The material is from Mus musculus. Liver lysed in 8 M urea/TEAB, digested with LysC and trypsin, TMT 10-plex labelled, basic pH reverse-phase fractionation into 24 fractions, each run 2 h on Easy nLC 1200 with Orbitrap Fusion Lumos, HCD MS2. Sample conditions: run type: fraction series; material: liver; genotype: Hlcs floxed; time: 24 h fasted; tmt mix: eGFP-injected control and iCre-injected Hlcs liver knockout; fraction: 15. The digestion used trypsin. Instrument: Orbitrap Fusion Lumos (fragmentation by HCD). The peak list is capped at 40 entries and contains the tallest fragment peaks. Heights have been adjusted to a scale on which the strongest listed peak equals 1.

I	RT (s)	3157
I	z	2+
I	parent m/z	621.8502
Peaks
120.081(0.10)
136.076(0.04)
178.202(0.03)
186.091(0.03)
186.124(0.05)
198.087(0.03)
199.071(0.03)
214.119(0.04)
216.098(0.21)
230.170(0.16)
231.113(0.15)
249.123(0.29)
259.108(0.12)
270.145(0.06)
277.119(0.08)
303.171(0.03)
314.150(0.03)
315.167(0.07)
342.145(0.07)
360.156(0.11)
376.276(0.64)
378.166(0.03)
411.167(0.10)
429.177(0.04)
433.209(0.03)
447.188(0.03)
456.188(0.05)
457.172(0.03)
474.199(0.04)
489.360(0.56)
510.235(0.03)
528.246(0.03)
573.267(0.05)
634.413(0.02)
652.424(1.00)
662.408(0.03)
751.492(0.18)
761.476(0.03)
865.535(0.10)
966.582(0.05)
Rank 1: EFTNVYIK(tmt)
Estimated confidence: 99%
Elemental formula: C56[13C]4H92N11[15N]O16
Matched intensity: 83%
Backbone bonds with an ion: 6 of 7
Neutral mass: 1241.686 Da
Residues whose order the peaks leave open: E1-F2
Explained peaks:
652.424,y3
376.276,y1
489.360,y2
249.123,a2
216.098,int(TN)
751.492,y4
230.170,whole tag
259.108,b2-H2O
360.156,b3-H2O
865.535,y5
120.081,immonium F
277.119,b2
315.167,int(TNV)
186.124,int(NV-CO)
966.582,y6
573.267,b5-H2O
136.076,immonium Y
474.199,b4-H2O
214.119,int(NV)
198.087,int(TN-H2O)
378.166,b3
634.413,y3-H2O